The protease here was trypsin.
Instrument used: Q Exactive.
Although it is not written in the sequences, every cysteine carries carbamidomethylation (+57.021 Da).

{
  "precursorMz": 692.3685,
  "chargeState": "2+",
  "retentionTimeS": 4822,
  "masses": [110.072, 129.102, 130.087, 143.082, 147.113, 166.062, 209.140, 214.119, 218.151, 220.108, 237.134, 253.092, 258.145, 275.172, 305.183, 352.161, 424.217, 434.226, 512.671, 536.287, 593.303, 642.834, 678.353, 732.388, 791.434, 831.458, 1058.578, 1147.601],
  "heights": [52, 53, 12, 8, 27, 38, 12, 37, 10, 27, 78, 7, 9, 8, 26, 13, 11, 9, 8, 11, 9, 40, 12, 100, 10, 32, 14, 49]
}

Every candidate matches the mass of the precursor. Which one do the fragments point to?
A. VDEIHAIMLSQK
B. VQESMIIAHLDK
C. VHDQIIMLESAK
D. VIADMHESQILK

Answer: C, VHDQIIMLESAK.

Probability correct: 0.99
Labelled peaks: 110.072 imm(H); 129.102 y1-H2O; 130.087 y1-NH3; 147.113 y1; 209.140 a2; 218.151 y2; 237.134 b2; 253.092 int HD; 305.183 y3; 352.161 b3; 434.226 y4; 593.303 b5; 642.834 y11++; 678.353 y6; 791.434 y7; 1147.601 y10
Looks chimeric with: AAALNIVPTSTGAAK, 2+, precursor 692.89. Ions: 143.082 b2; 214.119 b3; 732.388 y8; 831.458 y9; 1058.578 y11